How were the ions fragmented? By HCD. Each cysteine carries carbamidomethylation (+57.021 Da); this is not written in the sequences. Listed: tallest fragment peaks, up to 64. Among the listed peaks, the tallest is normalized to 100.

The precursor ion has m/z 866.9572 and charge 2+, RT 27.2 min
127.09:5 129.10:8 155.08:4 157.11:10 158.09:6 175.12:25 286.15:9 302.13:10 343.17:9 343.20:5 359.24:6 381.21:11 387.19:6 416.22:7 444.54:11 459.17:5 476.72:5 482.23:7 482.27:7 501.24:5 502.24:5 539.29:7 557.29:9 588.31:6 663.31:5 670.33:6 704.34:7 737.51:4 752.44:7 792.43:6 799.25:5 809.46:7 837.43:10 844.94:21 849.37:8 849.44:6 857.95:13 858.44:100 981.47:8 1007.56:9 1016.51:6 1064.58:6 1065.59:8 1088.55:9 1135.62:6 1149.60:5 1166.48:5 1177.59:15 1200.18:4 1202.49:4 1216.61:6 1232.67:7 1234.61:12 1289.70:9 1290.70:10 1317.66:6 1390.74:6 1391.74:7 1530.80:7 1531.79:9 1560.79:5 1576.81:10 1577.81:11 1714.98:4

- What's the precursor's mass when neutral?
  That works out to 1731.900 Da: (m/z − 1.00728) × 2.

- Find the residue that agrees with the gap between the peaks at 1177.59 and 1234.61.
  It works out to 57.02, which fits glycine (G) (residue mass 57.02).

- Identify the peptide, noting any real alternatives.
    RGETGPAGPTGPVGPVGAR (confidence 0.99)

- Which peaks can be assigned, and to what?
  GP-28 internal 127.09, GP internal 155.08, y1-18 157.11, y1-17 158.09, y1 175.12, y3-17 286.15, b3 343.17, b11-18^2 482.23, y5-17 482.27, b5 501.24, y6-17 539.29, y8 752.44, y9-17 792.43, y9 809.46, precursor-18^2 857.95, precursor-17^2 858.44, b11 981.47, y11 1007.56, y12 1064.58, y12 13C 1065.59, y13 1135.62, a13 1149.60, b13 1177.59, b14-18 1216.61, y14 1232.67, b14 1234.61, y15 1289.70, y15 13C 1290.70, y16 1390.74, y16 13C 1391.74, y18 1576.81, y18 13C 1577.81